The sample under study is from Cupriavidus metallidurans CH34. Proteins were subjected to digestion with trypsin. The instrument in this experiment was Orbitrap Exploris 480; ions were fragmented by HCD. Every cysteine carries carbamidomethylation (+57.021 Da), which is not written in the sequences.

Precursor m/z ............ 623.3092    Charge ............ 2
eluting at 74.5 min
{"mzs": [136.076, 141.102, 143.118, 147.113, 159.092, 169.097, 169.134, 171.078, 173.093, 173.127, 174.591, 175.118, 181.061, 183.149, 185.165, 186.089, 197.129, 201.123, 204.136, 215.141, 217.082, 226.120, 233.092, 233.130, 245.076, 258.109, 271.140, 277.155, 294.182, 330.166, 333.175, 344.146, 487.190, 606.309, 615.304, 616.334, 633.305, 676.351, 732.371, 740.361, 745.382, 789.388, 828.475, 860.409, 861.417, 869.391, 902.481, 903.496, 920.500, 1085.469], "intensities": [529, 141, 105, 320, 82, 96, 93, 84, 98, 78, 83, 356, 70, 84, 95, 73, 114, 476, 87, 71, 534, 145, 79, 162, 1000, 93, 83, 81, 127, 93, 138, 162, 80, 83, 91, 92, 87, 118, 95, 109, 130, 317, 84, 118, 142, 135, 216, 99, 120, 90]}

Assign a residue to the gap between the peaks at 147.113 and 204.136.
Gap 57.023: glycine (G), residue mass 57.021.

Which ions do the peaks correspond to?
[(147.113, "y1 +K"), (204.136, "y2 +G"), (333.175, "y3 +E"), (633.305, "y5 +NW"), (732.371, "y6 +V"), (789.388, "y7 +G"), (902.481, "y8 +I"), (245.076, "b2 +DE"), (344.146, "b3 +V"), (217.082, "a2"), (271.140, "internal-GVN"), (159.092, "imm(W)")]

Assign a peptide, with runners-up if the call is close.
  DEVIGVNWEGK (confidence 0.99)

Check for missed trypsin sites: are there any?
The peptide contains none.

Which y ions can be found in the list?
y1, y2, y3, y5, y6, y7 and y8.

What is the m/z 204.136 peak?
The signal at m/z 204.136 is annotated y2: the last 2 residues (GK), charge 1+.

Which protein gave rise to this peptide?
Uncharacterized protein (Rmet_2491, Q1LKF8), residues 76 to 86.